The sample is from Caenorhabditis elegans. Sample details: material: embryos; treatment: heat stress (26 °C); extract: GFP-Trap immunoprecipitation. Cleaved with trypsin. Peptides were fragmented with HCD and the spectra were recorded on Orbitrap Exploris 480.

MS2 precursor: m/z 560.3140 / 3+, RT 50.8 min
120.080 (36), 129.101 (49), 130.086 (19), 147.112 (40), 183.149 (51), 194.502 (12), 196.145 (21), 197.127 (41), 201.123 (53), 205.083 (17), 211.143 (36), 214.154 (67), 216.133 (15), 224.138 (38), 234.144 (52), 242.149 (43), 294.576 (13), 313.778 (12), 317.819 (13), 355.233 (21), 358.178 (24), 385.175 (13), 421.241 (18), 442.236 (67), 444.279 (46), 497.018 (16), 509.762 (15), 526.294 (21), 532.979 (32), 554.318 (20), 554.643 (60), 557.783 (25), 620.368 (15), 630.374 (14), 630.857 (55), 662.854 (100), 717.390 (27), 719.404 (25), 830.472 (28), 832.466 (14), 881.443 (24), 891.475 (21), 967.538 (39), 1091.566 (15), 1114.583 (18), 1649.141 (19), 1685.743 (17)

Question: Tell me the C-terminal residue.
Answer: K, that is, lysine.

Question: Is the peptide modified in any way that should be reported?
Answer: Yes, oxidation on M6 and carbamidomethylation on C9.

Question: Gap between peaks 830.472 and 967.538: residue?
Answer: Delta = 137.066; match: histidine (H) (residue mass 137.059).

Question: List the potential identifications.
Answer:
1. QLIPIM(ox)HIC(cam)LPISK	90%

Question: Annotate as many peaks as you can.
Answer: 129.101 is y1-H2O, 130.086 is y1-NH3, 147.112 is y1, 183.149 is int(IP-CO), 201.123 is int(IS), 211.143 is int(IP), 214.154 is a2, 216.133 is y2-H2O, 224.138 is b2-H2O, 234.144 is y2, 242.149 is b2, 355.233 is b3, 358.178 is int(PIM(ox)), 442.236 is y11^3, 444.279 is y4, 554.318 is parent-H2O^3, 554.643 is parent-NH3^3, 557.783 is y9^2, 630.857 is y11-CH4SO^2, 662.854 is y11^2, 717.390 is y6, 719.404 is y12^2, 830.472 is y7, 967.538 is y8, 1114.583 is y9